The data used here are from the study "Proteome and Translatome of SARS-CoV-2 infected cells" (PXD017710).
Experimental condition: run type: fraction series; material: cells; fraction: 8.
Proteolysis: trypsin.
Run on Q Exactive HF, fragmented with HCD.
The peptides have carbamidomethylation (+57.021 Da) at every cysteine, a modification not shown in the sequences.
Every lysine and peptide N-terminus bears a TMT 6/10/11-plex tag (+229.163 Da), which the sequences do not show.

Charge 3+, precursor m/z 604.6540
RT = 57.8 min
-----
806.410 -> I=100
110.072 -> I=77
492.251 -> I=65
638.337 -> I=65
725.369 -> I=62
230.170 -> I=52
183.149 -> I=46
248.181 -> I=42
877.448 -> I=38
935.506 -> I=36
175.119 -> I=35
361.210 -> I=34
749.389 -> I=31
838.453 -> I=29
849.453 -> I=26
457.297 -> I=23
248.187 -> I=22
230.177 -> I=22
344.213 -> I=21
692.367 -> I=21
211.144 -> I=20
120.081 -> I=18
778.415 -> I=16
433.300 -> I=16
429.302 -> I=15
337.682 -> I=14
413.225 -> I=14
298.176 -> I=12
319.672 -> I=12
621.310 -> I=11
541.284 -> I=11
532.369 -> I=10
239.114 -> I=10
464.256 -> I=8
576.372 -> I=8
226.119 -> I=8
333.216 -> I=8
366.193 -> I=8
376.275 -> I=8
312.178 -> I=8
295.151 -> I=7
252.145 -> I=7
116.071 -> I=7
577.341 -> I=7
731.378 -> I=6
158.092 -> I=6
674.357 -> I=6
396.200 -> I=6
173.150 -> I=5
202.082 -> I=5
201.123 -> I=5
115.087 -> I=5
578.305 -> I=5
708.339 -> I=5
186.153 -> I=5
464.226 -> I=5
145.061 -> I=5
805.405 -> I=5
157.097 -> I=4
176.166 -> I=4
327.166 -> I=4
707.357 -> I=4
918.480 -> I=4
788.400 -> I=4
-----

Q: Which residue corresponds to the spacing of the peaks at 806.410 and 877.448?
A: It works out to 71.038, which fits alanine (A) (residue mass 71.037).

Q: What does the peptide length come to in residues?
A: 15 residues long.

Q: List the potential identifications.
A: MMLSGGAPLSPQTHR (0.99)

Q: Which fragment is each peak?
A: 110.072 = imm. H, 145.061 = internal SG, 158.092 = y1-NH3, 175.119 = y1, 183.149 = internal PL-CO, 201.123 = internal LS, 202.082 = internal SGG, 211.144 = internal PL, 226.119 = internal PQ, 230.170 = tag ion, 239.114 = internal TH, 295.151 = y2-NH3, 298.176 = internal PLS, 312.178 = y2, 319.672 = y5^2+, 327.166 = internal PQT, 333.216 = a1, 361.210 = b1, 396.200 = y3-NH3, 413.225 = y3, 464.226 = internal PQTH, 464.256 = a2, 492.251 = b2, 541.284 = y4, 577.341 = a3, 621.310 = y5-NH3, 638.337 = y5, 674.357 = b4-H2O, 692.367 = b4, 707.357 = y6-H2O, 708.339 = y6-NH3, 725.369 = y6, 731.378 = b5-H2O, 749.389 = b5, 778.415 = a6, 788.400 = b6-H2O, 806.410 = b6, 838.453 = y7, 849.453 = a7, 877.448 = b7, 918.480 = y8-NH3, 935.506 = y8

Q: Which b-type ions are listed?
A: b1, b2, b4, b5, b6 and b7.

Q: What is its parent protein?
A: Long-chain-fatty-acid--CoA ligase 4 (ACSL4, O60488), residues 438 to 452.

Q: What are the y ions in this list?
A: y1, y2, y3, y4, y5, y6, y7 and y8.

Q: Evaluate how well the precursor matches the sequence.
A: Theoretical m/z = 604.6534, thus error = +0.9 ppm.